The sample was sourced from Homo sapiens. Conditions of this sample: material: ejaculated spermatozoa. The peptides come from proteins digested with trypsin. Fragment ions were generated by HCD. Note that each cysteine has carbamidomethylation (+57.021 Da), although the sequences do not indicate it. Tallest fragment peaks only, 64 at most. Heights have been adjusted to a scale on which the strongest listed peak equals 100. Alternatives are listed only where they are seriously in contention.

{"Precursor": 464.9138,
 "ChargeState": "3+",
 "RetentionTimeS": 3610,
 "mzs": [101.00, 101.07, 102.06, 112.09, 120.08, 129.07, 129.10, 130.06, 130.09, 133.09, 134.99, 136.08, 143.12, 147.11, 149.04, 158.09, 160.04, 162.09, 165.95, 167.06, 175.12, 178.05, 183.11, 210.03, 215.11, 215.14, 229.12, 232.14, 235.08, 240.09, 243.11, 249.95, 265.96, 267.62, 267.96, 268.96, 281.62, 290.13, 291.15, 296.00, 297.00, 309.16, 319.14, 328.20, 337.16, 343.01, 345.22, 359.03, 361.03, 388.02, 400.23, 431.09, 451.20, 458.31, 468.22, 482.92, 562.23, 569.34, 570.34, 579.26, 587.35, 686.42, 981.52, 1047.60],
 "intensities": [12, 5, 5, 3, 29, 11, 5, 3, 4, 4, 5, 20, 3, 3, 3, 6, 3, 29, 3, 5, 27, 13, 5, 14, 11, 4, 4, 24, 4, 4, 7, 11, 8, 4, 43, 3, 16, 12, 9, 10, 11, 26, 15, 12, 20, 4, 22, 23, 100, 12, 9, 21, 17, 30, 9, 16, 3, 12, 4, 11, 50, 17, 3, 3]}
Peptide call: [Acetyl]-FFNQQVEILGR
How sure: 0.99
PTMs: acetylation on the N-terminus; Elemental formula: C64H97N17O18; Cleavages seen: 9 of 10; Source protein: Zona pellucida-binding protein 1 (ZPBP, Q9BS86); Location: 269-279; Precursor neutral mass: 1391.720 Da; Order taken from the database: F1-F2
Annotated peaks: 101.07 imm Q | 102.06 imm E | 112.09 imm R-NH3 | 120.08 imm F | 158.09 y1-NH3+ | 162.09 a1+ | 175.12 y1+ | 215.11 y2-NH3+ | 229.12 int. VE | 232.14 y2+ | 243.11 int. NQ | 309.16 a2+ | 319.14 b2-H2O+ | 328.20 y3-NH3+ | 337.16 b2+ | 345.22 y3+ | 451.20 b3+ | 458.31 y4+ | 562.23 b4-NH3+ | 569.34 y5-H2O+ | 579.26 b4+ | 587.35 y5+ | 686.42 y6+